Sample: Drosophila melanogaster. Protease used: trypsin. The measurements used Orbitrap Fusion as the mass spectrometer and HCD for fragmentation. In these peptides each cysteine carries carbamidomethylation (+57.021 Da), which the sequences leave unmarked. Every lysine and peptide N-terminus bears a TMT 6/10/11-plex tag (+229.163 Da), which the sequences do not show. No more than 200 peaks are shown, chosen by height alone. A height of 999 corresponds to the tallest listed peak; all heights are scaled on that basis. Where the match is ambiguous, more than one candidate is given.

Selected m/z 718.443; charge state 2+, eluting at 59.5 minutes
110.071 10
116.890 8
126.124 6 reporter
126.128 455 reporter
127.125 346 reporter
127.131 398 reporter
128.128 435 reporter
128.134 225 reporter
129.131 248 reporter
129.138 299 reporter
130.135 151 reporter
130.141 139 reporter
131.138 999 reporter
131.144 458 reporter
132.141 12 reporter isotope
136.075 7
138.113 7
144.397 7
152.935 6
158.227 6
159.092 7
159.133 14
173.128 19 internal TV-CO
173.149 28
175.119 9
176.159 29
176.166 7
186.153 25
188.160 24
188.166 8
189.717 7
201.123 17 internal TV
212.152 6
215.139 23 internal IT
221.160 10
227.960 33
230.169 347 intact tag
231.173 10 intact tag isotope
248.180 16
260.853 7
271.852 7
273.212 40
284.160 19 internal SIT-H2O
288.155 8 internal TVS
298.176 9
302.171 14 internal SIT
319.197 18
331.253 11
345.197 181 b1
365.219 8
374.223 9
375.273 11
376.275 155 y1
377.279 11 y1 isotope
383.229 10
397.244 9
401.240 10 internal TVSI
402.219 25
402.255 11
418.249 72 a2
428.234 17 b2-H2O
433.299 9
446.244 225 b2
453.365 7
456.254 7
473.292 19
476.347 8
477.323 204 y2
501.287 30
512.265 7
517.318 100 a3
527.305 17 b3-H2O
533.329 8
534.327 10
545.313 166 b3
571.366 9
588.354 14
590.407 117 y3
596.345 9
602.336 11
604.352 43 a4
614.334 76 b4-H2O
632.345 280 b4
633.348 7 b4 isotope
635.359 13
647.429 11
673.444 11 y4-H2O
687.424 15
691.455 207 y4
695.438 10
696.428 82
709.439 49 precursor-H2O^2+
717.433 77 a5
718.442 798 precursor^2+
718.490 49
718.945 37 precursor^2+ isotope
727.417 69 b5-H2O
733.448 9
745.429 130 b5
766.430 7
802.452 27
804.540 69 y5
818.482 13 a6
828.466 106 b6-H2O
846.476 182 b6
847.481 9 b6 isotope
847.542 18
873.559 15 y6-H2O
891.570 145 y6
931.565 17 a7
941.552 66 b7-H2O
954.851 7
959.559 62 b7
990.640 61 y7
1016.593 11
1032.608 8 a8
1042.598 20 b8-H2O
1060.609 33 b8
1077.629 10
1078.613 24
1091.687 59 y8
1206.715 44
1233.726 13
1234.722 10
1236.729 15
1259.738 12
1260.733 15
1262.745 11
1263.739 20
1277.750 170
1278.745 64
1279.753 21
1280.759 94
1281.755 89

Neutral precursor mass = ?
1434.871 Da; that is (m/z − 1.00728) times 2.

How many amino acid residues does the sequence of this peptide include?
Peptide length = 9 residues.

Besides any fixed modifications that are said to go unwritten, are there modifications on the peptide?
Modifications to report: none.

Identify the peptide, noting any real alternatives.
DTVSITITK (0.99)

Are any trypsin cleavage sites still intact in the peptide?
No missed sites.

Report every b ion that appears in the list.
b1, b2, b3, b4, b5, b6, b7 and b8.

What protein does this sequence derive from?
Terribly reduced optic lobes, isoform AT (trol, Q9W4Y3), residues 2765 to 2773.

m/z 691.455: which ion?
m/z 691.455 is identified as y4, representing the last 4 residues (TITK), charge 1+.